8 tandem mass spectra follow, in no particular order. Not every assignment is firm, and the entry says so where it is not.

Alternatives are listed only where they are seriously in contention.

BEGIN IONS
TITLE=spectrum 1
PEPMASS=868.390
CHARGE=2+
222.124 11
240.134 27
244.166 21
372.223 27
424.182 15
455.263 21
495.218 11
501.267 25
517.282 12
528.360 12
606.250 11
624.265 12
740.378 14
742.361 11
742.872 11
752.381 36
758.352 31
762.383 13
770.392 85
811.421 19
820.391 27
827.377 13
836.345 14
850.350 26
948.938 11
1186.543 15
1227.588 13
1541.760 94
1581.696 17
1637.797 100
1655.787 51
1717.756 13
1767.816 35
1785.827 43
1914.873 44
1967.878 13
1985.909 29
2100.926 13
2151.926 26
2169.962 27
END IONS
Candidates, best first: {"PGPSLSGSKS(+79.97)PC(+57.02)PQEK": "strong"}
Residues whose order the peaks leave open: P1-G2, P3-K9, P11-C12, P13-K16
Identified fragments:
501.27  y4
742.36  y14-H3PO4++
758.35  y6
811.42  b9
827.38  y7-H3PO4
1186.54  y11-H3PO4
1581.70  y14

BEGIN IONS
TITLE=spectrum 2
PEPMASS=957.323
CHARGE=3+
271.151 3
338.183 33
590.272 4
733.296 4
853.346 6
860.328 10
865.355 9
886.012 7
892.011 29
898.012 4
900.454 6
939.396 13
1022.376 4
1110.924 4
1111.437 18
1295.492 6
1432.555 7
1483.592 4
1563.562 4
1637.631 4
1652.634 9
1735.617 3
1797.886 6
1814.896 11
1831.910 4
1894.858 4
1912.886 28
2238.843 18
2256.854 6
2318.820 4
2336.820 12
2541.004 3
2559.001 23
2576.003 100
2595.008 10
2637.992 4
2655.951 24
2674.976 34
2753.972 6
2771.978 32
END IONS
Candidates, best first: {"RNS(+79.97)DRS(+79.97)EDGYHS(+79.97)DGDYGEHDYR": "strong"}
Residues whose order the peaks leave open: R1-N2, S3-D13, G14-D15, Y16-E18, H19-D20, Y21-R22
Identified fragments:
271.15  b2
338.18  y2
590.27  y4
939.40  y7
1022.38  b8-H3PO4
1111.44  y9
1295.49  y11-H3PO4
1432.56  y12-H3PO4
1652.63  y14-H3PO4

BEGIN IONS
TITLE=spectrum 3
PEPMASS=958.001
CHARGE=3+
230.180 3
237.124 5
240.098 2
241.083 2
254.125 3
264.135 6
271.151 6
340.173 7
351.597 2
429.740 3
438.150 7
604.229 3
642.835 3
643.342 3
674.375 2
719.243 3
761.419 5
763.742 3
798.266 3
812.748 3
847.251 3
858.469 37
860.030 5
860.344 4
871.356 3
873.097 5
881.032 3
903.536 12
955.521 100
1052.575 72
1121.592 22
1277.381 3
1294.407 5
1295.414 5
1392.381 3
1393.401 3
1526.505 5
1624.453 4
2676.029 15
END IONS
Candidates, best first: {"NRS(+79.97)PS(+79.97)DS(+79.97)DM(+15.99)EDYS(+79.97)PPPSLSEVAR": "very strong"}
Residues whose order the peaks leave open: N1-R2, P4-S5, D6-S13, L18-R23
Identified fragments:
254.13  b2-NH3
271.15  b2
340.17  b3-H3PO4
351.60  b5++
429.74  y8++
438.15  b3
604.23  b5-H3PO4
642.84  y12-H3PO4++
643.34  y12-H3PO4++ 13C
674.38  y6
719.24  b6-H3PO4
761.42  y7
858.47  y8
955.52  y9
1052.58  y10
1121.59  y11-H3PO4
1392.38  b11-H3PO4

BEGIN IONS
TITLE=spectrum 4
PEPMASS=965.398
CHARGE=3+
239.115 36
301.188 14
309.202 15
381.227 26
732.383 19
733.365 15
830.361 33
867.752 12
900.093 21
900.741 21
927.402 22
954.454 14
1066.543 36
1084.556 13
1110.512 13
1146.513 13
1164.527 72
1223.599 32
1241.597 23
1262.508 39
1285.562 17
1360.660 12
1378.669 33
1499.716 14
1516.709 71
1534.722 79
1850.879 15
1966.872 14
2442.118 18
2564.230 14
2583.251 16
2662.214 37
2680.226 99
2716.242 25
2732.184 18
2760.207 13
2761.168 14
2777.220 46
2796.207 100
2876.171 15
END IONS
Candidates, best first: {"HTEDTISVASSLHSS(+79.97)PPAS(+79.97)PQGS(+79.97)PHK": "strong"}
Residues whose order the peaks leave open: H1-T2, E3-A9, S10-L12, P16-S19, P20-S23, P24-K26
Identified fragments:
239.12  b2
381.23  y3
732.38  y7-H3PO4
733.37  b14++
830.36  y7
954.45  b9
1110.51  b11-H2O
1164.53  y11-H3PO4
1223.60  b12-H2O
1241.60  b12
1262.51  y11
1360.66  b13-H2O
1378.67  b13
1534.72  b15-H3PO4
1966.87  b19-H3PO4

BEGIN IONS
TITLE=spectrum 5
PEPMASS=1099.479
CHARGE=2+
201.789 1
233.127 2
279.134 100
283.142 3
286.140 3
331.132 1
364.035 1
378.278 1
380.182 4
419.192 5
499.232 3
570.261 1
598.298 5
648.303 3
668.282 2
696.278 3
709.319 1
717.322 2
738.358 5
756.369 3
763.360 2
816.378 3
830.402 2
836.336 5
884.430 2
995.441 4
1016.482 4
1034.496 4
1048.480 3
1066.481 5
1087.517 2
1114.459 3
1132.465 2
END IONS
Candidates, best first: {"LGDFGSASIM(+15.99)APANS(+79.97)FVGTPY": "moderate", "LGDFGSASIM(+15.99)APANSFVGT(+79.97)PY": "very weak"}
The peaks do not settle the modification site.
Identified fragments (top candidate):
279.13  y2
283.14  internal PAN
286.14  b3
380.18  y3
419.19  y4-H2O
648.30  b7
696.28  internal PANS(+79.97)FV
717.32  b8-H2O
830.40  b9-H2O
995.44  b10
1034.50  y10-H3PO4
1048.48  b11-H2O
1066.48  b11
1114.46  y10-H2O
1132.47  y10

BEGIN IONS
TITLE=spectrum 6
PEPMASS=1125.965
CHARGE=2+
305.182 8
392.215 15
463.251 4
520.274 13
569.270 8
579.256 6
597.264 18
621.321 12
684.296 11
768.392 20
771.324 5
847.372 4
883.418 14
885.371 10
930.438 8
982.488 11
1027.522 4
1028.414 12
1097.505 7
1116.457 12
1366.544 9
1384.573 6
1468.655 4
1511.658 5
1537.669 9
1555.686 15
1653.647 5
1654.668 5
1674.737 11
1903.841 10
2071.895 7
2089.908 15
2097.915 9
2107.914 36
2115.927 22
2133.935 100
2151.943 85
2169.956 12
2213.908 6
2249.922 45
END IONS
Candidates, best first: {"TEGTAHSSNTS(+79.97)DVDFTGASSAK isolated at M+1": "moderate", "TEGTAHSSNT(+79.97)SDVDFTGASSAK isolated at M+1": "very weak"}
The peaks do not settle the modification site.
Identified fragments (top candidate):
305.18  y3
392.22  y4
463.25  y5
520.27  y6
569.27  a6
579.26  b6-H2O
597.26  b6
621.32  y7
684.30  b7
768.39  y8
771.32  b8
883.42  y9
885.37  b9
982.49  y10
1097.51  y11
1116.46  parent-H2O++
1384.57  b14-H3PO4
1468.66  y15-H3PO4
1555.69  y16-H3PO4
2249.92  parent

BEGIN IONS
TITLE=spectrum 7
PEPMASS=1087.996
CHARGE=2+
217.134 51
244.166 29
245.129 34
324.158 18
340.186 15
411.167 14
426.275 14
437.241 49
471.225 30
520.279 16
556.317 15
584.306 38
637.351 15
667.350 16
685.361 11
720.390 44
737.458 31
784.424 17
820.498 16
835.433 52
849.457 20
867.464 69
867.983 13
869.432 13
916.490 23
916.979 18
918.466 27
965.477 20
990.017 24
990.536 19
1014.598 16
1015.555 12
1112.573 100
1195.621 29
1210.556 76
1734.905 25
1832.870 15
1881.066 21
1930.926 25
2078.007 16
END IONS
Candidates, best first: {"FPPEITVT(+79.97)PPT(+79.97)PTLLS(+79.97)PK": "very strong"}
Residues whose order the peaks leave open: F1-P2, P3-E4, P9-T11, P12-L15, P17-K18
Identified fragments:
217.13  a2
244.17  y2
245.13  b2
324.16  internal PPE
340.19  internal PEI
411.17  y3
426.28  y4-H3PO4
437.24  internal PPEI
471.23  b4
556.32  a5
584.31  b5
667.35  b6-H2O
685.36  b6
737.46  y7-H3PO4
784.42  b7
835.43  y7
867.46  b8-H3PO4
918.47  y8-H3PO4
965.48  y17-H3PO4++
1112.57  y10-H3PO4
1210.56  y10
1832.87  y16-H3PO4
1930.93  b17-H3PO4

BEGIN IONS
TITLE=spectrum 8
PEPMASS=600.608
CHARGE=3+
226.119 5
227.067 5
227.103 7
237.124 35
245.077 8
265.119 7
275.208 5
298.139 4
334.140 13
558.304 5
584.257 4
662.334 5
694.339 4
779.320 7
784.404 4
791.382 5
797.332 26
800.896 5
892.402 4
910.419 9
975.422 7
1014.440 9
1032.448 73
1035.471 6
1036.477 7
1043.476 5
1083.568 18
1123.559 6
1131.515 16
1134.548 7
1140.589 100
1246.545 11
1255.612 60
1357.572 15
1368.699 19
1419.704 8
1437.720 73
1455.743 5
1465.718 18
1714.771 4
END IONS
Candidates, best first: {"TYS(+79.97)IDGPNASRPQSAR": "strong"}
Residues whose order the peaks leave open: T1-Y2, P7-R11, P12-R16
Identified fragments:
226.12  internal PQ
237.12  a2
265.12  b2
334.14  b3-H3PO4
558.30  y5
784.40  y7-NH3
800.90  y15-H3PO4++
1083.57  y10
1123.56  y11-NH3
1140.59  y11
1255.61  y12
1368.70  y13
1437.72  y14-H3PO4

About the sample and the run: Species sampled: Homo sapiens. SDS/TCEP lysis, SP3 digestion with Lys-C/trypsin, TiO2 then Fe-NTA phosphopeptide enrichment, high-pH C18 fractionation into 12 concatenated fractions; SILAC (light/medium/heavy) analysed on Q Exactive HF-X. The proteins underwent trypsin digestion. What were the spectra measured on? Q Exactive HF-X. Where isotope peaks gave a fragment's charge, it was converted to its singly charged m/z.